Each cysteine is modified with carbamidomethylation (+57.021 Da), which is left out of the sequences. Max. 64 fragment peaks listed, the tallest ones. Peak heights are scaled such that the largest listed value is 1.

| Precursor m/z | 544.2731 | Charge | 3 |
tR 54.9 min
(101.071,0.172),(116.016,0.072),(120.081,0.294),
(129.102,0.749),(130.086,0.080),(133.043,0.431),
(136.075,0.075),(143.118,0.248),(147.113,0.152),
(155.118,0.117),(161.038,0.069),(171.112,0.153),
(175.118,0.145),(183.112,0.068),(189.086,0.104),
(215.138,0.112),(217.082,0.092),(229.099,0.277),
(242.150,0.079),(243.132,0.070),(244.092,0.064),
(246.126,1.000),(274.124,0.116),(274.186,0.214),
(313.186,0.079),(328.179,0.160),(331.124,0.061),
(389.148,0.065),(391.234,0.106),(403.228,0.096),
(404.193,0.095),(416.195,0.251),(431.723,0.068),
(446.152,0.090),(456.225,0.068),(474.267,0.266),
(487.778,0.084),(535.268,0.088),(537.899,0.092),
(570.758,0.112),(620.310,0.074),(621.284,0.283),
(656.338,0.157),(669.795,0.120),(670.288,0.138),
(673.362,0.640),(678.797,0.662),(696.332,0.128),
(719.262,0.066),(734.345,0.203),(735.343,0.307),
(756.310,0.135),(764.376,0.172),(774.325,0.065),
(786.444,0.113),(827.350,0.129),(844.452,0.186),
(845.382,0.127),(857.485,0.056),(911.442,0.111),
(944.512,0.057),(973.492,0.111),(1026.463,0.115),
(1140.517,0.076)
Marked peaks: 101.071 is imm Q, 143.118 is a2, 171.112 is b2, 175.118 is y1, 274.186 is y2, 313.186 is internal-AIQ, 328.179 is y6-H2O^2+, 331.124 is internal-DQS, 403.228 is y3, 446.152 is internal-DQSD, 474.267 is y4, 656.338 is y6-NH3, 673.362 is y6, 756.310 is b8-H2O, 774.325 is b8, 786.444 is y7, 827.350 is b9-H2O, 857.485 is y8, 944.512 is y9, 1140.517 is b12-NH3
Putative IDs:
  AVDQSDASAIQAAEVR: 0.99
Formula: C66H111N21O27
Calculated monoisotopic mass: 1629.7958 Da
Explained intensity: 28%
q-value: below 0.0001
Neutral mass: 1629.797 Da

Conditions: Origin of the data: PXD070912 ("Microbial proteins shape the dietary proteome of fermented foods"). Cleaved with trypsin. Run on Orbitrap Exploris 480, fragmented with HCD.